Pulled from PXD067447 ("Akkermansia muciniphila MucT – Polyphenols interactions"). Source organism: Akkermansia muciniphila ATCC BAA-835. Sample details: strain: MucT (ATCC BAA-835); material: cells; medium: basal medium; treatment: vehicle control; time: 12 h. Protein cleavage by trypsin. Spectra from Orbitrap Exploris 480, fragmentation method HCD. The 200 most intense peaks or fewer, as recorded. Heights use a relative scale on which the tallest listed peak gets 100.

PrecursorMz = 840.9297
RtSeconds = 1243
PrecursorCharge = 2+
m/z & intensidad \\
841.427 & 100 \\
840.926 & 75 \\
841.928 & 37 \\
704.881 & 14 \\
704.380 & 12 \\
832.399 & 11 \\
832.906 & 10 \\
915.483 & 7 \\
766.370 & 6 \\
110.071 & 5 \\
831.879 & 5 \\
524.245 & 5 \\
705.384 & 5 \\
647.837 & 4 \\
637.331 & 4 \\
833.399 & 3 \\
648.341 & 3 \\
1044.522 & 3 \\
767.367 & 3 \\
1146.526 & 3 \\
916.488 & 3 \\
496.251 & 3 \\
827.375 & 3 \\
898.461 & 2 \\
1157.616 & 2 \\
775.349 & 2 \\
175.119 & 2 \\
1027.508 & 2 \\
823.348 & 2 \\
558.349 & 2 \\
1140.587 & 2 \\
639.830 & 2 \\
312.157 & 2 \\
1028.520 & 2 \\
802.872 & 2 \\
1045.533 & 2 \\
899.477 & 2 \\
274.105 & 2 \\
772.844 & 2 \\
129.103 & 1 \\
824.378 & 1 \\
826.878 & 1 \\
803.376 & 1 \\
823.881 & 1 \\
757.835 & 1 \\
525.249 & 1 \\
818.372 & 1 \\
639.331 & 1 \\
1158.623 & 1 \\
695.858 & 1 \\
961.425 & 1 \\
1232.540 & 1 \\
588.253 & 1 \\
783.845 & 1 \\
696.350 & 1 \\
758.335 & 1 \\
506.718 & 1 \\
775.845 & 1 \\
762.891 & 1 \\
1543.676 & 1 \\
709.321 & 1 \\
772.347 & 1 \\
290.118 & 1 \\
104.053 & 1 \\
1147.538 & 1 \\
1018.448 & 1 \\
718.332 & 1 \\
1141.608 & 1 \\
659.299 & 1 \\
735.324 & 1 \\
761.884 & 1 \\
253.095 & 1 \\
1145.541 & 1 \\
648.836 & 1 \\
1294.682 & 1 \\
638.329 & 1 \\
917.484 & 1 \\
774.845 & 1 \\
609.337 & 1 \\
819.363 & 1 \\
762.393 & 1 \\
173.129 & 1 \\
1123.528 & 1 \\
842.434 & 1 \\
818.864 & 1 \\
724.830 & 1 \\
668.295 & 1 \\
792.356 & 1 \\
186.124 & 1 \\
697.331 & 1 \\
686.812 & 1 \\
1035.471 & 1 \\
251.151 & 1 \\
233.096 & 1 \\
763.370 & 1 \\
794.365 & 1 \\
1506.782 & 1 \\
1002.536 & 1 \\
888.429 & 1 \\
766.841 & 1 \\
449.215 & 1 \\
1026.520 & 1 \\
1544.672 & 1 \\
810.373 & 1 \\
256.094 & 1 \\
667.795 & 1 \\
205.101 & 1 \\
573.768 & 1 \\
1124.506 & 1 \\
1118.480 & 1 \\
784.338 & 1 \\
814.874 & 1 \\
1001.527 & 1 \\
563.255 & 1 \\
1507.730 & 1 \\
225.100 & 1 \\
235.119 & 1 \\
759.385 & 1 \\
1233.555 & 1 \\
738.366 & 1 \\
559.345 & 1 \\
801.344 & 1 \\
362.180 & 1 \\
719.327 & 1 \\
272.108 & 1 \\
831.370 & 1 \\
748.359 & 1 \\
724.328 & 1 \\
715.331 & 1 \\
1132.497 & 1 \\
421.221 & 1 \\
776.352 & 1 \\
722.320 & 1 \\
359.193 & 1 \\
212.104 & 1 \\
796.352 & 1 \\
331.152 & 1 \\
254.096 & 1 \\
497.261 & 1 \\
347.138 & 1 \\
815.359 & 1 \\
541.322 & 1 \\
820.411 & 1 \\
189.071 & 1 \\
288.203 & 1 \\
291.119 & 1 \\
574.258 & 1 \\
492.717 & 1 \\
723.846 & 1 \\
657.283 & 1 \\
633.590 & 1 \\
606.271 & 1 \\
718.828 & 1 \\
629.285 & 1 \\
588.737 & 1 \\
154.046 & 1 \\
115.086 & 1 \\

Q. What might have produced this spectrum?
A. ASDIHIEPMENRLR (very strong)

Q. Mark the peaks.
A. {"104.053": "imm. M", "110.071": "imm. H", "175.119": "y1", "251.151": "IH internal", "256.094": "b3-H2O", "274.105": "b3", "288.203": "y2", "496.251": "a5", "524.245": "b5", "525.249": "b5 M+1", "541.322": "y4-NH3", "558.349": "y4", "609.337": "a6", "637.331": "b6", "638.329": "b6 M+1", "639.331": "y10-NH3++", "639.830": "y10-NH3++ M+1", "647.837": "y10++", "648.341": "y10++ M+1", "695.858": "y11-NH3++", "697.331": "b12++", "704.380": "y11++", "704.881": "y11++ M+1", "705.384": "y11++ M+2", "748.359": "b7-H2O", "761.884": "y12++", "766.370": "b7", "767.367": "b7 M+1", "840.926": "p++", "841.427": "p++ M+1", "841.928": "p++ M+2", "842.434": "p++ M+3", "898.461": "y7-NH3", "915.483": "y7", "916.488": "y7 M+1", "917.484": "y7 M+2", "1026.520": "y8-H2O", "1027.508": "y8-NH3", "1028.520": "y8-NH3 M+1", "1044.522": "y8", "1045.533": "y8 M+1", "1140.587": "y9-NH3", "1157.616": "y9", "1158.623": "y9 M+1", "1294.682": "y10"}

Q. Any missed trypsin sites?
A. 1: after R12.